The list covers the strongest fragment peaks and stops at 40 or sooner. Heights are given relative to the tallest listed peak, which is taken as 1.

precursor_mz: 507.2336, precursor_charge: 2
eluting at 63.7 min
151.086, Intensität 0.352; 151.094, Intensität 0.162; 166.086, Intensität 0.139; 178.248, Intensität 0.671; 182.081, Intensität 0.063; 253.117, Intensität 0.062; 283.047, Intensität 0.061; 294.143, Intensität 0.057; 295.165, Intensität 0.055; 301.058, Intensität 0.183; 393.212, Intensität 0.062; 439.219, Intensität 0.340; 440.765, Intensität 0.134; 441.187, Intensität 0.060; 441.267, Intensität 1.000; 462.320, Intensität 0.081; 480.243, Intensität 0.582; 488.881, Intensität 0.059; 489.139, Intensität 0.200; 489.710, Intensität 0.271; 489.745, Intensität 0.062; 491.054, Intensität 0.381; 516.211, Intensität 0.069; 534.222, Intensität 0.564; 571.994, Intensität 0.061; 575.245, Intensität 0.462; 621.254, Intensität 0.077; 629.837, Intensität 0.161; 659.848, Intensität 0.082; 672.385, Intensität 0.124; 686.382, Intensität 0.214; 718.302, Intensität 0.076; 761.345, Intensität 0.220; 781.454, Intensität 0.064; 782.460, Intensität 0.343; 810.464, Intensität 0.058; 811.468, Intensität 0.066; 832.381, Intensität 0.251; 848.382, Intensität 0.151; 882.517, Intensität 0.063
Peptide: AEM(ox)SVSVQF
Assignment confidence: very strong
Mods: oxidation on M3 | Monoisotopic mass: 1012.4535 Da | Matched intensity: 21% | Backbone bonds with an ion: 4 of 8 | Source protein: Lysine-specific demethylase 2B (KDM2B, Q8NHM5) | Protein positions: 1316-1324 | Precursor neutral mass: 1012.453 Da
Annotated peaks:
mz,ion
166.086,y1
294.143,y2
393.212,y3
480.243,y4
516.211,b5-H2O
534.222,b5
621.254,b6
848.382,b8

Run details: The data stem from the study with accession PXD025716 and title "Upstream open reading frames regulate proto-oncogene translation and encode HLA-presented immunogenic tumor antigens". The sample was obtained from Homo sapiens. Experimental condition: material: CD34-enriched hematopoietic progenitor cells from mobilized blood; clinical group: benign (no hematological malignancy); extract: HLA class I peptides (W6/32 immunoaffinity); method: nano-LC-MS/MS, Orbitrap Fusion Lumos, CID, positive. Prep note: protease digestion skipped. Fragmentation mode: CID.